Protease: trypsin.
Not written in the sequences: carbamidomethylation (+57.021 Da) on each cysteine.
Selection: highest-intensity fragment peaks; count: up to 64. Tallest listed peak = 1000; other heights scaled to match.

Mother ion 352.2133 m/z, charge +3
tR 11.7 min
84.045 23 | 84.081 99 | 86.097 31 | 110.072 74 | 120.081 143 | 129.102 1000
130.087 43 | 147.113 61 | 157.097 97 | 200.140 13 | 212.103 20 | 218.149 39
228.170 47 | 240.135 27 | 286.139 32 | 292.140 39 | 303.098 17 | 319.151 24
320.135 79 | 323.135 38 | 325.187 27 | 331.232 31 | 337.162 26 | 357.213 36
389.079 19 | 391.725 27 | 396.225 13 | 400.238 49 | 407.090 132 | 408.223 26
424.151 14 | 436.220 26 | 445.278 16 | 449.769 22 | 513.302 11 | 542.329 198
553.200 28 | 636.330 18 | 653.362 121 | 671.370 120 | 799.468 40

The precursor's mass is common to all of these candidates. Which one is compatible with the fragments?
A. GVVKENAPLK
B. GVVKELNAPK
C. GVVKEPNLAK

C fits best. A count of matched b and y ions gives 8 for A, 8 for B and 11 for C.

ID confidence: very strong
Assignments: 84.045 -> immonium E-H2O, 84.081 -> immonium K-NH3, 86.097 -> immonium L/I, 129.102 -> a2, 130.087 -> y1-NH3, 147.113 -> y1, 157.097 -> b2, 200.140 -> y2-H2O, 212.103 -> internal PN, 218.149 -> y2, 228.170 -> a3, 325.187 -> internal PNL, 331.232 -> y3, 357.213 -> internal VKE, 391.725 -> y7-NH3^2+, 396.225 -> internal PNLA, 400.238 -> y7^2+, 445.278 -> y4, 449.769 -> y8^2+, 513.302 -> b5, 542.329 -> y5, 653.362 -> y6-H2O, 671.370 -> y6, 799.468 -> y7